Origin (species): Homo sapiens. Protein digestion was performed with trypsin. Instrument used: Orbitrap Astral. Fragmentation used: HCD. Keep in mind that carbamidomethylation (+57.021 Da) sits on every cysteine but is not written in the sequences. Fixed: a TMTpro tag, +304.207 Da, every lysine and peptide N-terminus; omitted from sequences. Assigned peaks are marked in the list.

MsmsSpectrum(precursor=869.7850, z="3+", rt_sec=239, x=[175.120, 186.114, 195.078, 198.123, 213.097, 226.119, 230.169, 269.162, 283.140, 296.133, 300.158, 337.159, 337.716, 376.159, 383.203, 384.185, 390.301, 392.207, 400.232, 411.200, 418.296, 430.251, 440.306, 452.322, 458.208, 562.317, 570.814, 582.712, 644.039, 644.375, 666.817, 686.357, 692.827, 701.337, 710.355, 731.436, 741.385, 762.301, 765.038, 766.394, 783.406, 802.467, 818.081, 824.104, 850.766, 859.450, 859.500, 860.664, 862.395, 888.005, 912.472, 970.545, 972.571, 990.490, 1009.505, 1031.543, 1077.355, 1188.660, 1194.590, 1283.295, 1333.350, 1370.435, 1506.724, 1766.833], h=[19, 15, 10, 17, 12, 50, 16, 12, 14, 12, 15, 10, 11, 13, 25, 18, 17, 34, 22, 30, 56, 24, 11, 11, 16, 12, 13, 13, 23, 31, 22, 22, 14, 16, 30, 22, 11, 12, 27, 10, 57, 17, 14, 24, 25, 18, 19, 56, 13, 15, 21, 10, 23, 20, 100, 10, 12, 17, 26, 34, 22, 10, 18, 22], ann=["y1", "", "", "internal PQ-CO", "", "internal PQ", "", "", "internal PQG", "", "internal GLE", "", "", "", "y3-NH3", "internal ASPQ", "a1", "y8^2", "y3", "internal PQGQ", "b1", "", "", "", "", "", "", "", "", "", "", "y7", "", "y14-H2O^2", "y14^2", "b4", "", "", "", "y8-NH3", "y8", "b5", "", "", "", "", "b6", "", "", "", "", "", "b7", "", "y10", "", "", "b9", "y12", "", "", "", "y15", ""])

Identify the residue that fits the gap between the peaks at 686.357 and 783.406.
Spacing 97.049 -> proline (P), residue mass 97.053.

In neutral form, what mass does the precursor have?
Result 2606.333 Da; calc: (m/z − 1.00728) × 3.

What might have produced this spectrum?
{"LQQGAGLESPQGQPEPGAASPQR": 0.99}

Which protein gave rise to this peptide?
Coiled-coil domain-containing protein 86 (CCDC86, Q9H6F5), residues 72 to 94.